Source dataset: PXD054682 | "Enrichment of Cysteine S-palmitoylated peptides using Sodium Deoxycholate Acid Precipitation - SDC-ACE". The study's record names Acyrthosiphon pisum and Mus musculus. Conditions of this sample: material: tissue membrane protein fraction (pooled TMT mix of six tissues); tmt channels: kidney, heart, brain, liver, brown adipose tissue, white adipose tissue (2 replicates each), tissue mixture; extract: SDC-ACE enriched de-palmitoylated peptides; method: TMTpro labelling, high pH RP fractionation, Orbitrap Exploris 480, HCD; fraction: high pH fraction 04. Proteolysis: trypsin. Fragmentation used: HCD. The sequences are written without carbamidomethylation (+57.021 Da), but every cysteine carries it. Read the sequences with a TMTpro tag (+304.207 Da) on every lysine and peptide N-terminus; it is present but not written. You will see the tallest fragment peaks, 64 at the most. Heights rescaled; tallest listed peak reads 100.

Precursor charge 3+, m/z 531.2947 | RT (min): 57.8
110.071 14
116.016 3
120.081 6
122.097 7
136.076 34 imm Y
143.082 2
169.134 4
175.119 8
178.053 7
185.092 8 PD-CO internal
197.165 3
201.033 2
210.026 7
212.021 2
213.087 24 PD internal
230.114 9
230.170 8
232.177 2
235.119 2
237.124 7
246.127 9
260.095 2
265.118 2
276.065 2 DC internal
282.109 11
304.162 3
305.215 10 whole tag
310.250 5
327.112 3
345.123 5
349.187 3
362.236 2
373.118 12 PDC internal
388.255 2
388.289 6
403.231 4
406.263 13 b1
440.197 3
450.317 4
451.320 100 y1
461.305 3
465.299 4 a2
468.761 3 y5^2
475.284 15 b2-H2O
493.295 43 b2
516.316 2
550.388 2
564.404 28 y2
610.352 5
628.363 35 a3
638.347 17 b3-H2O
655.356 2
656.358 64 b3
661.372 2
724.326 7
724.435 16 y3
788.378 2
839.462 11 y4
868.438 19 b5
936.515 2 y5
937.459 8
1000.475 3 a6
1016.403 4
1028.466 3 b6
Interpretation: TSYPDCIK 99%
PTMs: only the fixed ones; Matched intensity: 71%; Bond coverage: 7 of 7; Measured neutral mass: 1590.862 Da; Order not shown by the fragments: none